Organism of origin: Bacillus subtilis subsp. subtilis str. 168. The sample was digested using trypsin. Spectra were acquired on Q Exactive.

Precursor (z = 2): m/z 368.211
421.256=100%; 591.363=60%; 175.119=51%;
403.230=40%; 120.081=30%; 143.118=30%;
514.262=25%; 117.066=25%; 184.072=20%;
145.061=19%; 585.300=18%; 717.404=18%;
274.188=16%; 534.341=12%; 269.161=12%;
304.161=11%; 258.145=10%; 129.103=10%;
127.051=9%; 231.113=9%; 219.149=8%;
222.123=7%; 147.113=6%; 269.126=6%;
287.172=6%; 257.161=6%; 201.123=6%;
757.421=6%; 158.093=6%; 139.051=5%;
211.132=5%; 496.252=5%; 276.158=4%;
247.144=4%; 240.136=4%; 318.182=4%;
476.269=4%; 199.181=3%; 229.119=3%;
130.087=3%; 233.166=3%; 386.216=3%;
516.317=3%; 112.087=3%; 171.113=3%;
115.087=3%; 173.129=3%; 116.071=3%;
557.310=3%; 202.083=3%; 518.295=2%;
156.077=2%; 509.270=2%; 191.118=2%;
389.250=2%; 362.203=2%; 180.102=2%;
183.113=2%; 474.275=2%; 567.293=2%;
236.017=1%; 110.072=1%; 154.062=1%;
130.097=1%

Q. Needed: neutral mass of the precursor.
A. The neutral mass is 734.407 Da, from (m/z − 1.00728) × 2.

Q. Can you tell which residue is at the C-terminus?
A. Arginine, R.

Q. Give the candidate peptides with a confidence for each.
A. GSGIFVR
Certainty: 98%
Competing matches: n/a

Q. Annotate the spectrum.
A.
* 175.119 = y1+
* 274.188 = y2+
* 421.256 = y3+
* 534.341 = y4+
* 591.363 = y5+
* 145.061 = b2+
* 202.083 = b3+
* 158.093 = y1-NH3+
* 257.161 = y2-NH3+
* 127.051 = b2-H2O+
* 184.072 = b3-H2O+
* 117.066 = a2+
* 143.118 = internal GI-CO
* 171.113 = internal GI
* 219.149 = internal FV-CO
* 240.136 = internal SGI-H2O
* 247.144 = internal FV
* 258.145 = internal SGI
* 318.182 = internal GIF
* 112.087 = R-NH3 immonium
* 120.081 = F immonium

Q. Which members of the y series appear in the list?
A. y1, y2, y3, y4 and y5.

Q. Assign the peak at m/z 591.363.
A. m/z 591.363 represents y5+, namely the last 5 residues (GIFVR), charge 1+.

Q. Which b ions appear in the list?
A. b2 and b3.

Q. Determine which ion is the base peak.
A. m/z 421.256 is y3+: the last 3 residues (FVR), charge 1+.